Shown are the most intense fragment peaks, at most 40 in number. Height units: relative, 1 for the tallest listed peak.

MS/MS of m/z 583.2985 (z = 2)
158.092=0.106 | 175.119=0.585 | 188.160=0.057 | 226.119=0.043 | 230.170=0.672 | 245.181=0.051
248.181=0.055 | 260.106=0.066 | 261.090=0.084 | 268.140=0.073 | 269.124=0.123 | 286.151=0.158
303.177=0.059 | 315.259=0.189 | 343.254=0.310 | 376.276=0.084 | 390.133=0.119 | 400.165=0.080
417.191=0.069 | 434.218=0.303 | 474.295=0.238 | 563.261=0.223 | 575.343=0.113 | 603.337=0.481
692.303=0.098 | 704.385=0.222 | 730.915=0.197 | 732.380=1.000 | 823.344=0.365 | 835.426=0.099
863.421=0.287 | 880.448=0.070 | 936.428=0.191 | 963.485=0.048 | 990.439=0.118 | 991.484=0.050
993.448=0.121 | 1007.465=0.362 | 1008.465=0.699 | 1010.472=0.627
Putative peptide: [TMT6plex]-LMEEMQR
Chance of being right: 99%
Other contenders: nothing close
Error: -0.8 ppm; Explained intensity: 67%; Bonds covered: 6 of 6; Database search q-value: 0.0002
Fragment matches:
158.092=0.106 (y1-NH3) | 175.119=0.585 (y1) | 188.160=0.057 (n/a) | 226.119=0.043 (n/a) | 230.170=0.672 (whole tag) | 245.181=0.051 (n/a)
248.181=0.055 (n/a) | 260.106=0.066 (int MQ) | 261.090=0.084 (int ME) | 268.140=0.073 (n/a) | 269.124=0.123 (n/a) | 286.151=0.158 (y2-NH3)
303.177=0.059 (y2) | 315.259=0.189 (a1) | 343.254=0.310 (b1) | 376.276=0.084 (n/a) | 390.133=0.119 (int MEE) | 400.165=0.080 (n/a)
417.191=0.069 (y3-NH3) | 434.218=0.303 (y3) | 474.295=0.238 (b2) | 563.261=0.223 (y4) | 575.343=0.113 (a3) | 603.337=0.481 (b3)
692.303=0.098 (y5) | 704.385=0.222 (a4) | 730.915=0.197 (n/a) | 732.380=1.000 (b4) | 823.344=0.365 (y6) | 835.426=0.099 (a5)
863.421=0.287 (b5) | 880.448=0.070 (n/a) | 936.428=0.191 (n/a) | 963.485=0.048 (a6) | 990.439=0.118 (n/a) | 991.484=0.050 (b6)
993.448=0.121 (n/a) | 1007.465=0.362 (n/a) | 1008.465=0.699 (n/a) | 1010.472=0.627 (n/a)

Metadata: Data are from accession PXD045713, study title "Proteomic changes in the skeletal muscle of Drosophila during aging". Sampled organism(s): Drosophila melanogaster. Experimental condition: run type: fraction series; strain: w1118; material: thorax (skeletal muscle), male; mixed conditions: age 1 week and 8 weeks; fraction: 14. The sample was digested using trypsin. Instrument = Orbitrap Fusion; fragmentation = HCD.